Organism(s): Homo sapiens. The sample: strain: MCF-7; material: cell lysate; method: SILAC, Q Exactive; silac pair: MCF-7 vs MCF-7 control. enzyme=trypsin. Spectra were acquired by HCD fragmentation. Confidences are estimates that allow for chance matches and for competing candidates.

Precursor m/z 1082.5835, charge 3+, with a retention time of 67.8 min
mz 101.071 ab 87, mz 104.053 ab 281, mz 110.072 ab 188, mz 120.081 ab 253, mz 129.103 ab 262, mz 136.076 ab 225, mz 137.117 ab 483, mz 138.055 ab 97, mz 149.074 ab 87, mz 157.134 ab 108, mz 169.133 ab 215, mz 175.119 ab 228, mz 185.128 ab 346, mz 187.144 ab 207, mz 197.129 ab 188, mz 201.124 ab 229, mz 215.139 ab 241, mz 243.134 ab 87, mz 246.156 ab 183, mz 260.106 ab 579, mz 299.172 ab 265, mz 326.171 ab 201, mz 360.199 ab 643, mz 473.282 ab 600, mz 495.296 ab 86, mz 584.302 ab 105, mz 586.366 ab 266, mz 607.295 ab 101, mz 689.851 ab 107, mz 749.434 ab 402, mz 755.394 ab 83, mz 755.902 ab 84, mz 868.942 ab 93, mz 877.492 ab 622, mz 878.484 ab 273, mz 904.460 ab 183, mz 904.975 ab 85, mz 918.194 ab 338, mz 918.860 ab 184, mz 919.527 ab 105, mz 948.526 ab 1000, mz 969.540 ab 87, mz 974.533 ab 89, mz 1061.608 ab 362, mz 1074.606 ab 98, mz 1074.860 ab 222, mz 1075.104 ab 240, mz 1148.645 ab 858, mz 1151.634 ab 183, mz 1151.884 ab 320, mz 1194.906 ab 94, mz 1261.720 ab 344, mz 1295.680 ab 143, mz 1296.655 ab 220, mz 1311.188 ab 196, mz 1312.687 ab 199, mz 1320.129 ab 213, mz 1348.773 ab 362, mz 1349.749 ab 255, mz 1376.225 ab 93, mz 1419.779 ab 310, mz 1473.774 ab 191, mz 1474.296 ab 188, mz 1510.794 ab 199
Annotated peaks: {"y1 +R": 175.119, "y2 +A": 246.156, "y3 +N": 360.199, "y4 +I": 473.282, "y5 +L": 586.366, "y6 +Y": 749.434, "y7 +Q": 877.492, "y8 +A": 948.526, "y9 +L": 1061.608, "y10 +S": 1148.645, "y11 +I": 1261.720, "y12 +S": 1348.773, "y13 +A": 1419.779, "y26++": 1311.188, "y29++ +PVE": 1473.774, "b2 +IA": 185.128, "b3 +N": 299.172, "b5 +PV": 495.296, "b13": 1295.680, "b15++ +TI": 755.394, "b14-H2O++": 689.851, "b18-H2O++": 868.942, "b19-H2O++": 904.460, "b19-NH3++": 904.975, "a2": 157.134, "int PV-CO": 169.133, "int TI-CO": 187.144, "int PV": 197.129, "int VT": 201.124, "int TI": 215.139, "int PVE": 326.171, "Q immonium": 101.071, "Y immonium": 136.076, "b15++ isotope": 755.902}
Best candidate: IANPVEGSSGRQVTITGSAASISLAQYLINAR at M+1
Conf.: 75%
Next best: IANPVEGSSGRQ(+0.98)VTITGSAASISLAQYLINAR (15%)
The 1 Da shift has two readings: isotope or deamidation.
Protein match: Poly(rC)-binding protein 1 (PCBP1, Q15365)
Species: Homo sapiens
Observed mass: 3244.729 Da (M+1 peak)